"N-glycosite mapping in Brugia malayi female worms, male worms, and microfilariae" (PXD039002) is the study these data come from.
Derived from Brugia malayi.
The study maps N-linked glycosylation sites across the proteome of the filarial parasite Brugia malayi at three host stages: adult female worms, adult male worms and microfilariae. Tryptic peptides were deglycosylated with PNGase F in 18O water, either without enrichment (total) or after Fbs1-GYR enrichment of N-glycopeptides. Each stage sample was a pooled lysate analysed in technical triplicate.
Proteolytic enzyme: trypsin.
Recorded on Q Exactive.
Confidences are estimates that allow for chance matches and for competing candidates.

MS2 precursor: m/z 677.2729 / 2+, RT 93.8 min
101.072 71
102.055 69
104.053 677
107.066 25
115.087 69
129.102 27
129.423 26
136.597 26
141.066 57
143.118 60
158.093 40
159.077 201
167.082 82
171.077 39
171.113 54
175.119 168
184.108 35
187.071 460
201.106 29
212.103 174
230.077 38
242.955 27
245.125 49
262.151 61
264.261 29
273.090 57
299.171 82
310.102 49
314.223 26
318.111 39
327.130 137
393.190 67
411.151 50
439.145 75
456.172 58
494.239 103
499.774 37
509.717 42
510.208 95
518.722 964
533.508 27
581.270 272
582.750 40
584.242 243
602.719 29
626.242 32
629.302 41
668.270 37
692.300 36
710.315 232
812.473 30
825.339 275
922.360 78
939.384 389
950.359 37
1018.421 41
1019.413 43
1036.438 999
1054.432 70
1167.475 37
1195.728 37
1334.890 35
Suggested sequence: GEMPNDESTMSR
Confidence: 0.99
Molecular formula: C51H84N16O23S2
Calculated monoisotopic mass: 1352.5337 Da
Precursor mass error: -1.8 ppm
Share of listed intensity explained: 82%
Protein's organism: Brugia malayi
Ions assigned: [(102.055, "immonium E"), (104.053, "immonium M"), (158.093, "y1-NH3"), (159.077, "a2"), (175.119, "y1"), (184.108, "int PN-CO"), (187.071, "b2"), (212.103, "int PN"), (230.077, "int ND"), (245.125, "y2-NH3"), (262.151, "y2"), (318.111, "b3"), (327.130, "int PND"), (393.190, "y3"), (456.172, "int PNDE"), (494.239, "y4"), (509.717, "y9-H2O 2+"), (510.208, "y9-NH3 2+"), (518.722, "y9 2+"), (581.270, "y5"), (584.242, "y10 2+"), (668.270, "precursor-H2O 2+"), (692.300, "y6-H2O"), (710.315, "y6"), (825.339, "y7"), (922.360, "y8-NH3"), (939.384, "y8"), (1018.421, "y9-H2O"), (1019.413, "y9-NH3"), (1036.438, "y9"), (1167.475, "y10")]